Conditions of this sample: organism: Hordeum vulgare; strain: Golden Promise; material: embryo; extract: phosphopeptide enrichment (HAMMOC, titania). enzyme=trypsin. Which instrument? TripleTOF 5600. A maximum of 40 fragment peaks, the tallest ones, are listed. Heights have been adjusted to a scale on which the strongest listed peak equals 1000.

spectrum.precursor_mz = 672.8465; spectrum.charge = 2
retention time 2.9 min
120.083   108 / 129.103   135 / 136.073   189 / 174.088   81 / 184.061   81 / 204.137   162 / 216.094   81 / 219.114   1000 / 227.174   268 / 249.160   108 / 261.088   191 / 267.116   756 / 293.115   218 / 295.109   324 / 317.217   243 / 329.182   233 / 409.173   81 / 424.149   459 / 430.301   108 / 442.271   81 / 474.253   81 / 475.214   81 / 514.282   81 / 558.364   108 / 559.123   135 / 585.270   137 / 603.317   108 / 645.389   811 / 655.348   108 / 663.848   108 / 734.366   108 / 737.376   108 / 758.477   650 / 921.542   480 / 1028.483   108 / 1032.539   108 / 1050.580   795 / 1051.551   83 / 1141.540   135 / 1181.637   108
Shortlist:
1. YMEYLSQLLGK, firm, 99%
Mods: none
Molecular formula: C62H97N13O18S
Precursor mass error: -0.8 ppm
Share of listed intensity explained: 68%
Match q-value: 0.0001
Measured neutral mass: 1343.678 Da
Order not shown by the fragments: G10-K11
Peak annotations: y1-H2O at 129.103, immonium Y at 136.073, y2 at 204.137, internal-LL at 227.174, internal-ME at 261.088, a2 at 267.116, b2 at 295.109, y3 at 317.217, internal-LSQ at 329.182, b3 at 424.149, y4 at 430.301, y5 at 558.364, y6 at 645.389, p-H2O^2+ at 663.848, y7 at 758.477, y8 at 921.542, b8 at 1028.483, y9 at 1050.580, b9 at 1141.540, y10 at 1181.637